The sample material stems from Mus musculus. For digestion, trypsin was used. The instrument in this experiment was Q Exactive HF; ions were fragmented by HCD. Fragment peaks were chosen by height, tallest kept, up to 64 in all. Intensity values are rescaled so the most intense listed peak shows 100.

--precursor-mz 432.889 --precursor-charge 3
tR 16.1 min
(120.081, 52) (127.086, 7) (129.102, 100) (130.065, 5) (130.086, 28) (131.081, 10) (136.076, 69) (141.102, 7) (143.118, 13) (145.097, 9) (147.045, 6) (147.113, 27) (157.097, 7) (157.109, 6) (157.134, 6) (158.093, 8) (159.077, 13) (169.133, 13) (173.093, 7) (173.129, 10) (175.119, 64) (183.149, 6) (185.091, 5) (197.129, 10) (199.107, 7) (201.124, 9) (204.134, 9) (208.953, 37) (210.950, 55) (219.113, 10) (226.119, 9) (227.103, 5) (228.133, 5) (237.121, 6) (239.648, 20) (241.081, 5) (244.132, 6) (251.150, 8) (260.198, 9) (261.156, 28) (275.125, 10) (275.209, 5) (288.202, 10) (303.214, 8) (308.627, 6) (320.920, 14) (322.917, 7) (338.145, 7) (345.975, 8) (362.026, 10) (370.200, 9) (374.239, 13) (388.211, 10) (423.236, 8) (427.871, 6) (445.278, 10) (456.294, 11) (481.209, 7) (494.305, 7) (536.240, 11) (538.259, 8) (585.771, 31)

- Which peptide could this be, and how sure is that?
  AEHLSQDAALGGK
Confidence: very strong, 99%

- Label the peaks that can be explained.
  147.113 y1 | 204.134 y2 | 261.156 y3 | 131.081 y3++ | 374.239 y4 | 445.278 y5 | 338.145 b3 | 226.119 b4++ | 538.259 b5 | 129.102 y1-H2O | 130.086 y1-NH3 | 244.132 y3-NH3 | 173.093 a2

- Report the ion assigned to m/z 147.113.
  The m/z 147.113 peak is y1, meaning the last residue (K), charge 1+.

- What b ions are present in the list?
  b3, b4 and b5.